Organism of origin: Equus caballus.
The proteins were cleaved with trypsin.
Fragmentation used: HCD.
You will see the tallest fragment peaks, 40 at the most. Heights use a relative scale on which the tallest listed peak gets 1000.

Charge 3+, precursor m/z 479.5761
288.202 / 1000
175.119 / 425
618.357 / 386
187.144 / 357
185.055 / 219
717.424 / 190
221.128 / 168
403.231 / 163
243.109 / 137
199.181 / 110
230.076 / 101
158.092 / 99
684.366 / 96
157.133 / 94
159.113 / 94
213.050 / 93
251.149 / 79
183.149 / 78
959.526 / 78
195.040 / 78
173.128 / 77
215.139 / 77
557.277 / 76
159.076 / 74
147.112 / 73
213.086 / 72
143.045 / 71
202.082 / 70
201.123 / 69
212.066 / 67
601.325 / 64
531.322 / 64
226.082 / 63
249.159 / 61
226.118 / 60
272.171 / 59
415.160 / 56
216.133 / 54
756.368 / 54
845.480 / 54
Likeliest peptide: DNTFNQVSKDLR [0.99]
Formula: C60H97N19O22 | From protein: Fibrinogen alpha chain (FGA, A0A3Q2HTG2) | Precursor neutral mass: 1435.706 Da | Residues whose order the peaks leave open: D1-N2, T3-F4
Identified fragments:
158.092,y1-NH3
175.119,y1
202.082,a2
212.066,b2-H2O
213.050,b2-NH3
216.133,internal-SK
230.076,b2
243.109,internal-NQ
288.202,y2
403.231,y3
531.322,y4
601.325,y5-NH3
618.357,y5
717.424,y6
845.480,y7
959.526,y8